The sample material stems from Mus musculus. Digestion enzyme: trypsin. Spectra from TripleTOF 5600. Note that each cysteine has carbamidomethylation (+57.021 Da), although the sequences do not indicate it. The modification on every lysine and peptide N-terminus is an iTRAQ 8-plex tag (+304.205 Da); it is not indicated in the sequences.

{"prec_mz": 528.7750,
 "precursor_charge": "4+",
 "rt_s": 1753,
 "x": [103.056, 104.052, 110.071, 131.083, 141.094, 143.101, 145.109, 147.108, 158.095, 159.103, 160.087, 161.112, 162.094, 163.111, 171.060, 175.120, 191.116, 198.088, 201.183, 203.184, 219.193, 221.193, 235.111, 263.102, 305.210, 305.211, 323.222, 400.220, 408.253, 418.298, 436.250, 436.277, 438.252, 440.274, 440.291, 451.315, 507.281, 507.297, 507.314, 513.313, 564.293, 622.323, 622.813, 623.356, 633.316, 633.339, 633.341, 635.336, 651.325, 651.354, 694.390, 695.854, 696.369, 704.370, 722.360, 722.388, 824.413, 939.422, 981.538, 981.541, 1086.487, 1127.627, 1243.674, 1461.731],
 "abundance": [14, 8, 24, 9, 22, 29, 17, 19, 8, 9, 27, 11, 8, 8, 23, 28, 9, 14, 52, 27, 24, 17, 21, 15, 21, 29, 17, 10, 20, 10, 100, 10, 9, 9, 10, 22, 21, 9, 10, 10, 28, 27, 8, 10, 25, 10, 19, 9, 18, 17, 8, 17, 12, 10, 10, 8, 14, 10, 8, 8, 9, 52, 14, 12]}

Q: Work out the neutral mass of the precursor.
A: 2111.071 Da, from (m/z − 1.00728) × 4.

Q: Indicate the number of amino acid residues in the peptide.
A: Number of residues: 13.

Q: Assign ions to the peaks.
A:
104.052 imm(M)
158.095 y1-NH3
175.120 y1
305.211 tag ion
408.253 a1
436.250 b1
507.297 b2
622.323 y7²⁺
633.339 b4-H2O
651.354 b4
694.390 a5
695.854 y8²⁺
704.370 b5-H2O
722.360 y9-H2O²⁺
722.388 b5
981.541 y5
1461.731 y9

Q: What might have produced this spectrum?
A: MAGSAFDFENMKR
Confidence: high
Other possibilities: none in contention

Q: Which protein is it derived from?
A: Rab GDP dissociation inhibitor alpha (Gdi1, P50396), residues 424 to 436.

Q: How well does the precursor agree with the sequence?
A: Taking 528.7761 as the calculated m/z, the error equals -2.1 ppm.